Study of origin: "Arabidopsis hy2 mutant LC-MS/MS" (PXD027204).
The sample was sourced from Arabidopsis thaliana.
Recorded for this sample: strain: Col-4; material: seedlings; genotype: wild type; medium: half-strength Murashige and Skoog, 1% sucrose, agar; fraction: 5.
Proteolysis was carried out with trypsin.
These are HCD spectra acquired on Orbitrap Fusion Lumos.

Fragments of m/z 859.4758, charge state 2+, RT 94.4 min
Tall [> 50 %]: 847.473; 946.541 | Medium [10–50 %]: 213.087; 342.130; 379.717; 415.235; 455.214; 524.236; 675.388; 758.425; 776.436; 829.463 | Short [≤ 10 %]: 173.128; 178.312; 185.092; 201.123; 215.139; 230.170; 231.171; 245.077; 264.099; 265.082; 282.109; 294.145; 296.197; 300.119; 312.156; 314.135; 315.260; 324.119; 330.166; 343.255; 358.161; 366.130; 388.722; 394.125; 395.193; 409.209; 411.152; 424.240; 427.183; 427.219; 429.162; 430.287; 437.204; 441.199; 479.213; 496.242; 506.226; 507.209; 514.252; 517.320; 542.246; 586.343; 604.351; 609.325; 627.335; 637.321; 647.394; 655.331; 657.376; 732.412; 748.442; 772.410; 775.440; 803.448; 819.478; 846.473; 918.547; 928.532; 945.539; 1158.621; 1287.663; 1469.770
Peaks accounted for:
173.128	int. LS-CO
185.092	int. PD-CO
201.123	int. LS
213.087	int. PD
230.170	cleaved tag
231.171	y2
245.077	int. DE
312.156	int. VPD
315.260	a1
324.119	int. PDE-H2O
330.166	int. ELS
342.130	int. PDE
343.255	b1
358.161	int. DEL
430.287	b2
441.199	int. VPDE
455.214	int. PDEL
517.320	b3
542.246	int. PDELS
586.343	b4-H2O
604.351	b4
647.394	a5
655.331	int. PDELSL
657.376	b5-H2O
675.388	b5
748.442	a6
758.425	b6-H2O
772.410	y7
776.436	b6
819.478	a7
829.463	b7-H2O
847.473	b7
918.547	a8
928.532	b8-H2O
946.541	b8
1158.621	b10
1287.663	b11
1469.770	b13-H2O
Likeliest peptide: [TMT6plex]-LSSSATAVPDELSLV [0.99]
PTMs: a TMT 6/10/11-plex tag on the N-terminus
Molecular formula: C72[13C]4H129N16[15N]O27
Calculated monoisotopic mass: 1716.9348 Da
Mass error: +1.3 ppm
Intensity explained: 78%
Cleavages seen: 11 of 14
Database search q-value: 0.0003
Order not shown by the fragments: P9-D10, L12-S13, L14-V15